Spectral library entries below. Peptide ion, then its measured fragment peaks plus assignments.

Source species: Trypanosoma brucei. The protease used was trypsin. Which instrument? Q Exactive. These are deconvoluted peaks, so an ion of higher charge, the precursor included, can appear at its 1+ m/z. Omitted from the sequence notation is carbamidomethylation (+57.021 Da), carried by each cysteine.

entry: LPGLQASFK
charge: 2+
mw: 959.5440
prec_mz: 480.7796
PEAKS
101.0716 | 50 (imm Q)
110.0719 | 20
120.0813 | 162 (imm F)
127.0871 | 33 (int(PG-CO))
129.1026 | 193 (y1-H2O)
130.0866 | 105 (y1-NH3)
136.0760 | 79
143.1183 | 40 (int(GL-CO))
147.0766 | 19
147.1131 | 156 (y1)
155.0817 | 95 (int(PG))
171.1127 | 27 (int(GL))
175.1196 | 50
183.1495 | 49 (a2)
185.1654 | 194
187.1080 | 58
187.1438 | 21
197.1291 | 34
199.1810 | 39
201.1239 | 41
211.1441 | 28 (b2)
213.1597 | 34
215.1031 | 26
215.1385 | 32
216.1337 | 33
227.1757 | 18
228.1343 | 19
229.1184 | 18
234.1457 | 107
244.1657 | 62
268.1660 | 50 (b3)
294.1835 | 25 (y2)
301.1877 | 95
381.2144 | 43 (y3)
396.2258 | 31 (int(PGLQ))
410.2402 | 19
415.2342 | 26 (y8-H2O++)
428.2505 | 45
436.2289 | 18
452.2505 | 71 (y4)
467.2639 | 20 (int(PGLQA))
494.2987 | 25
563.2828 | 38 (y5-NH3)
580.3112 | 59 (y5)
587.3911 | 25
603.2839 | 21
632.3511 | 39
649.3535 | 18
662.3508 | 19
683.3413 | 18
693.3950 | 59 (y6)
714.3224 | 50
716.4417 | 18
731.3444 | 68
733.4003 | 32
750.4168 | 364 (y7)
830.4203 | 20
847.4688 | 999 (y8)
861.3876 | 20
878.4147 | 55
991.4951 | 29
1096.5831 | 30
1207.6138 | 56
1224.6364 | 82
$$$$
Confidence: 0.99